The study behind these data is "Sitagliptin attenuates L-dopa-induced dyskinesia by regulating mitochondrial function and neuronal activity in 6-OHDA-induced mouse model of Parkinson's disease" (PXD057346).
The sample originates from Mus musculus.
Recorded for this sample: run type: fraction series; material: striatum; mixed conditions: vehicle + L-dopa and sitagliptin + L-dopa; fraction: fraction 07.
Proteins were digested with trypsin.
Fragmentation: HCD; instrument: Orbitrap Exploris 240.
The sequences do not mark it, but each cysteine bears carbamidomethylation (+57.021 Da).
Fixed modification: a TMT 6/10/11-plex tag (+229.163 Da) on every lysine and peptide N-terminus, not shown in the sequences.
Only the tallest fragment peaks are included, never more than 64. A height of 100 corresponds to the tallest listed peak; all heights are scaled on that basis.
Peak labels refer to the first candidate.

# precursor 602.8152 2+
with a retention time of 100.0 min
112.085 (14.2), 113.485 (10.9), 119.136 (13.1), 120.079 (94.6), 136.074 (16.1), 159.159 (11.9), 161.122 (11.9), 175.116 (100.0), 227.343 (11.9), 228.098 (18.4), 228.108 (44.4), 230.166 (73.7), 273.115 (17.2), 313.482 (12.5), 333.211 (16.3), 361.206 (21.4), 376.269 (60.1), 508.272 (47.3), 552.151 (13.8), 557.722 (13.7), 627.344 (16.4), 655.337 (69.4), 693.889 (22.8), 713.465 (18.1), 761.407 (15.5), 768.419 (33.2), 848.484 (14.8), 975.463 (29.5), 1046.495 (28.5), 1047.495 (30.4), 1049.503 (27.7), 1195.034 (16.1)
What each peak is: 175.12 y1 +R, 361.21 b1 +M, 508.27 b2 +F, 655.34 b3 +F, 768.42 b4 +L, 273.12 y2-NH3, 333.21 a1, 627.34 a3, 112.09 Imm-R-NH3, 120.08 Imm-F, 230.17 cleaved tag
Best candidate: MFFLFDR - 0.95
Calculated mass: 1203.6313 Da
Cleavages seen: 5 of 6
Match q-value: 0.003
Source protein: Rho guanine nucleotide exchange factor 4 (Arhgef4, Q7TNR9)